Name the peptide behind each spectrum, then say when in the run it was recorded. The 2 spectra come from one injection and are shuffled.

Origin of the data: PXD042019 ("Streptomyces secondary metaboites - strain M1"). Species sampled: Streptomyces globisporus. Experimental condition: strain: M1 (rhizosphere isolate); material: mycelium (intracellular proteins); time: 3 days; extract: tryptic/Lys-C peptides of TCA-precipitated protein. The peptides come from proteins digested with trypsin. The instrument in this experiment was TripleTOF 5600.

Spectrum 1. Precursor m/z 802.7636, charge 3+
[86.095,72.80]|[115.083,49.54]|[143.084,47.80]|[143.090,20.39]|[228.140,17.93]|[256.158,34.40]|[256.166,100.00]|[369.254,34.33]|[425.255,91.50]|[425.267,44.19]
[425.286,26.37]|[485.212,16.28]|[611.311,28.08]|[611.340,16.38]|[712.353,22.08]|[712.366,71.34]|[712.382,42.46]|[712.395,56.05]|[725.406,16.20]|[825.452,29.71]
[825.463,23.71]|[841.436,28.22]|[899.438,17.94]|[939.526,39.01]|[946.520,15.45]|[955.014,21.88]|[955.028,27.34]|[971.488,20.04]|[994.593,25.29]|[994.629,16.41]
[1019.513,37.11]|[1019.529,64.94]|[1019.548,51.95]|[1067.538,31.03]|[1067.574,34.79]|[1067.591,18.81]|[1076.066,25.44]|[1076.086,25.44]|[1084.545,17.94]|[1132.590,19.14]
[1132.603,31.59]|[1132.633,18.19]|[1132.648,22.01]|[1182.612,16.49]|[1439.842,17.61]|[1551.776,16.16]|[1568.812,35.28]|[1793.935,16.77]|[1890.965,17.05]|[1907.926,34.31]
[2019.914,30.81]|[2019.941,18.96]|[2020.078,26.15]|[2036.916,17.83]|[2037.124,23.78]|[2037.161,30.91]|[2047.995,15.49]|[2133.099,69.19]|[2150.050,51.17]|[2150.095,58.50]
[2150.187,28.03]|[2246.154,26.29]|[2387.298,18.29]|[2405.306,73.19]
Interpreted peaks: y3 425.267, y6 712.366, y7 825.463, y10 1067.574, y15++ 841.436, y17++ 955.014, y18++ 1019.513, y19++ 1076.066, y20++ 1132.603, b1 143.084, b2 256.166, b3 369.254, b6 725.406, b8 994.593, y14-NH3 1551.776, y17-H2O 1890.965, y19-H2O 2133.099, y19-NH3++ 1067.538, y20-H2O 2246.154, immonium L/I 86.095
Rank 1: [Carbamyl]-VLLENLLRTEDGANITADHIR
Match confidence: 85%
Alternatives: none close
Eluted at 53.3 min

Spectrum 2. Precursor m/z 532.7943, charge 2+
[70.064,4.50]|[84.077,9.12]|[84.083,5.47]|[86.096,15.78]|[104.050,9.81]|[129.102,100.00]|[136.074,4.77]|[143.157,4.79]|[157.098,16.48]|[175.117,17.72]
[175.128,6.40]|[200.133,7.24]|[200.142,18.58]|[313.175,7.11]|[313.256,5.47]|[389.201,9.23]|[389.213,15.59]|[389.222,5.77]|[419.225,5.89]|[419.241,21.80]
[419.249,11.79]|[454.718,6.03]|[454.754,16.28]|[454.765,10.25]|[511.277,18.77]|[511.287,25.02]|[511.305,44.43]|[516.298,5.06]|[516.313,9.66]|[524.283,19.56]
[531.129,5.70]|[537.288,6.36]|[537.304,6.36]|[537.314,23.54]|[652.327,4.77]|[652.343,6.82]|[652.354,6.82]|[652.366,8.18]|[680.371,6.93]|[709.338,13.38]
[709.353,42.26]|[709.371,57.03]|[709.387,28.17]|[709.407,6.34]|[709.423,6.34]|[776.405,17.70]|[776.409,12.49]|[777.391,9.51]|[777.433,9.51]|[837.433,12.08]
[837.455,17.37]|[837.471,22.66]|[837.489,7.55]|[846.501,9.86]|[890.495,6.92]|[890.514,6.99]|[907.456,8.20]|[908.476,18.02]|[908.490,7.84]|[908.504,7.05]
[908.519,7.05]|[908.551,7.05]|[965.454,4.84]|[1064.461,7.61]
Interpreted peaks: y1 175.117, y4 537.314, y5 652.343, y6 709.371, y7 837.455, y7++ 419.225, y8 908.490, y8++ 454.754, b1 157.098, y8-H2O 890.495, a1 129.102, a2 200.142, parent-NH3++ 524.283, immonium L/I 86.096, immonium Y 136.074
Rank 1: [Carbamyl]-IAKGDAYKR
Match confidence: 90%
Alternatives: none close
Eluted at 22.8 min